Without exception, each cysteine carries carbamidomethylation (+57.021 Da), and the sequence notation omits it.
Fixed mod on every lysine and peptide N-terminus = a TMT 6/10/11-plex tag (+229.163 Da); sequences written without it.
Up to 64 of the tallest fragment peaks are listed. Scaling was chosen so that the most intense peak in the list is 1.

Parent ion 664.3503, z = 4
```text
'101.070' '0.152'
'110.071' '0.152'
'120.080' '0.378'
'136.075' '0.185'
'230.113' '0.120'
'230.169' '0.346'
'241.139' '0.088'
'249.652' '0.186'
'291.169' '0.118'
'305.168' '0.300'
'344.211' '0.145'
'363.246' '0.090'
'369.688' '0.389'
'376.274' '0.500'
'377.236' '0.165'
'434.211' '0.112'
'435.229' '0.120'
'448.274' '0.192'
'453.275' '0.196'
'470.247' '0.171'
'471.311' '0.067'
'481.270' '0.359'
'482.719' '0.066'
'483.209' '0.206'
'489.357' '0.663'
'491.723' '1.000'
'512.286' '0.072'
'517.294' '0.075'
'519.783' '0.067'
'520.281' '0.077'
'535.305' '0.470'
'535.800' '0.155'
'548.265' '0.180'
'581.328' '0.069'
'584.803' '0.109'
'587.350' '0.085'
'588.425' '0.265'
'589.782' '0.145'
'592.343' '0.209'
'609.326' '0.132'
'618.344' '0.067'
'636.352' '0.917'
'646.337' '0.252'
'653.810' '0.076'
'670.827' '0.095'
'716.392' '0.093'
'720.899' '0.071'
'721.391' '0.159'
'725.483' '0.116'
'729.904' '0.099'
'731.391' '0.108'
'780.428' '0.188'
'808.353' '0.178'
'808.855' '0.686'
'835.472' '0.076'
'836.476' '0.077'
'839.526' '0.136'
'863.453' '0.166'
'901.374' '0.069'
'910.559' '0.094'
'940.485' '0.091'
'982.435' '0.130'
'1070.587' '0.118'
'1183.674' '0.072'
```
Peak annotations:
* 376.274 = y1 +K
* 489.357 = y2 +L
* 588.425 = y3 +V
* 725.483 = y4 +H
* 363.246 = y4^2+
* 839.526 = y5 +N
* 910.559 = y6 +A
* 1070.587 = y7 +C
* 535.800 = y7^2+
* 1183.674 = y8 +L
* 592.343 = y8^2+
* 729.904 = y10^2+ +QF
* 780.428 = y11^2+ +T
* 344.211 = b1 +N
* 481.270 = b2 +H
* 241.139 = b2^2+
* 609.326 = b3 +Q
* 305.168 = b3^2+
* 369.688 = b4^2+ +E
* 434.211 = b5^2+ +E
* 982.435 = b6 +D
* 491.723 = b6^2+
* 548.265 = b7^2+ +L
* 721.391 = y10-NH3^2+
* 482.719 = b6-H2O^2+
* 483.209 = b6-NH3^2+
* 589.782 = b8-H2O^2+
* 653.810 = b9-H2O^2+
* 453.275 = a2
* 581.328 = a3
* 230.113 = int(TQ)
* 101.070 = Imm-Q
* 110.071 = Imm-H
* 120.080 = Imm-F
* 230.169 = intact tag
Sequence: NHQEEDLTQFLCANHVLK [99%]
PTMs: only the fixed ones | Explained intensity: 60% | Bond coverage: 16 of 17 | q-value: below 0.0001 | Taxon: Felis catus | Precursor neutral mass: 2653.372 Da

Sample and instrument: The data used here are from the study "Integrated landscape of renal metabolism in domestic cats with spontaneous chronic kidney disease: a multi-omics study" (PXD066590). Species: Felis catus. The sample: material: kidney medulla. The proteins had been digested by trypsin. Spectra were acquired on Orbitrap Fusion Lumos.